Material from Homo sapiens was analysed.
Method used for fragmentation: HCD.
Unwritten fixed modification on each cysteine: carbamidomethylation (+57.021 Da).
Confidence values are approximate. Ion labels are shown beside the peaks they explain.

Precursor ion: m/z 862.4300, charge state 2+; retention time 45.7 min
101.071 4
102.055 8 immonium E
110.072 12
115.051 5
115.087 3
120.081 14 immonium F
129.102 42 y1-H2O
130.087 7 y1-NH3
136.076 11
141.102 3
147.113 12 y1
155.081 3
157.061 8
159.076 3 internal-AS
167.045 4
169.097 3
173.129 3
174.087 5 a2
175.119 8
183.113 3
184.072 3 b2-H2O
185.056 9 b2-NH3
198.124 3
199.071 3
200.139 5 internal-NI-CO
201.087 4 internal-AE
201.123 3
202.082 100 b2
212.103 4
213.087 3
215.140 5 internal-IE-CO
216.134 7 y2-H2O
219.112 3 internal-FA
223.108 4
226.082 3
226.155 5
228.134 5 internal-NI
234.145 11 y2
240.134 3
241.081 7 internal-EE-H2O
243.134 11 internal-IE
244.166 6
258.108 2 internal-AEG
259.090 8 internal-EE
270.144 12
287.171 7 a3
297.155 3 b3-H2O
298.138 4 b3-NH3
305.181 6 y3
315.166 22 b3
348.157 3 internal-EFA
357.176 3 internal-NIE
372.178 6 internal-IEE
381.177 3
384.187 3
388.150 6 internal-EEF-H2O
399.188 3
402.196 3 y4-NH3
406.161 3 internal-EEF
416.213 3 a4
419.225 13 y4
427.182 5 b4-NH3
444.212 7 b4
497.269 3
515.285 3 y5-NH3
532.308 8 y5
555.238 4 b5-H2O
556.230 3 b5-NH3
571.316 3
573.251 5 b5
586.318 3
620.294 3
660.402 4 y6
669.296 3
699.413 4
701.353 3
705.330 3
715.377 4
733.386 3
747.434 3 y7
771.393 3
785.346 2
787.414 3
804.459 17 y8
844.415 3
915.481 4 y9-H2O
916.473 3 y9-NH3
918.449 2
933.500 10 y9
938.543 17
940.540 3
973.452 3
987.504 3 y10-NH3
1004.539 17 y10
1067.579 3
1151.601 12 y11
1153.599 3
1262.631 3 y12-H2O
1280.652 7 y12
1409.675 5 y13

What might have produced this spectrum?
SNIEEFAEGSKINASK
Assignment confidence: 99%
Not ruled out: nothing close

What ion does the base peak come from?
Ion b2 is the peak at m/z 202.082: the first 2 residues (SN), charge 1+.

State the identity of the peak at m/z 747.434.
The ion observed at m/z 747.434 is y7. It represents the last 7 residues (SKINASK), charge 1+.

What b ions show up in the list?
b2, b3, b4 and b5.